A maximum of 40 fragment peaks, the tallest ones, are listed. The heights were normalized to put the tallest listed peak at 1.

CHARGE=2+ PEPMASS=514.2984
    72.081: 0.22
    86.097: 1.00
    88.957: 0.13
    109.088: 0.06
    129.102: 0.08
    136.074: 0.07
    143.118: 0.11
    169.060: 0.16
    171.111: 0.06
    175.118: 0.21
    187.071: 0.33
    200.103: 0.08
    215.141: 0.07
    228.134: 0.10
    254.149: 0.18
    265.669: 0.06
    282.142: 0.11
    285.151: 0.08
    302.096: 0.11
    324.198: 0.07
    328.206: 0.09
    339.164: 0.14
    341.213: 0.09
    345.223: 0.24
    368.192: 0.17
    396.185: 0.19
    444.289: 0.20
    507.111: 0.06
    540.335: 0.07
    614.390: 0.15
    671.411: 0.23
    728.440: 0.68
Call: EGIGGVAVGIR, probability 0.99
Elemental formula: C44H78N14O14
Calculated mass: 1026.5822 Da
Error: +0.1 ppm
Share of listed intensity explained: 74%
Bonds covered: 7 of 10
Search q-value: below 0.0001
Protein match: ATP-dependent 6-phosphofructokinase (pfkA, Q04L24)
Protein's organism: Streptococcus pneumoniae
Residues the ladder does not order: E1-G2, V6-A7, G9-I10
Ion assignments:
    72.081: 0.22 = Imm-V
    86.097: 1.00 = Imm-L/I
    88.957: 0.13 = unassigned
    109.088: 0.06 = unassigned
    129.102: 0.08 = unassigned
    136.074: 0.07 = unassigned
    143.118: 0.11 = internal GI-CO
    169.060: 0.16 = b2-H2O
    171.111: 0.06 = internal GI
    175.118: 0.21 = y1
    187.071: 0.33 = b2
    200.103: 0.08 = unassigned
    215.141: 0.07 = unassigned
    228.134: 0.10 = internal GIG
    254.149: 0.18 = unassigned
    265.669: 0.06 = unassigned
    282.142: 0.11 = b3-H2O
    285.151: 0.08 = unassigned
    302.096: 0.11 = unassigned
    324.198: 0.07 = unassigned
    328.206: 0.09 = unassigned
    339.164: 0.14 = b4-H2O
    341.213: 0.09 = unassigned
    345.223: 0.24 = y3
    368.192: 0.17 = unassigned
    396.185: 0.19 = b5-H2O
    444.289: 0.20 = y4
    507.111: 0.06 = unassigned
    540.335: 0.07 = unassigned
    614.390: 0.15 = y6
    671.411: 0.23 = y7
    728.440: 0.68 = y8

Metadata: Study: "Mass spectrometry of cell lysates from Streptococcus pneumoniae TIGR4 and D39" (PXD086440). The study covers Streptococcus pneumoniae TIGR4 and Streptococcus pneumoniae D39. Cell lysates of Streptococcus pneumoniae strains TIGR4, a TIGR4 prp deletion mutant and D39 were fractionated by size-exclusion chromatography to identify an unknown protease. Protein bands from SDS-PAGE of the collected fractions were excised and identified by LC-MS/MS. Experimental condition: strain: TIGR4; genotype: wild type; material: cell lysate; extract: size-exclusion fractions 4-5, >10 kDa, SDS-PAGE band. Protein digestion was performed with trypsin. Data acquired on Q Exactive HF.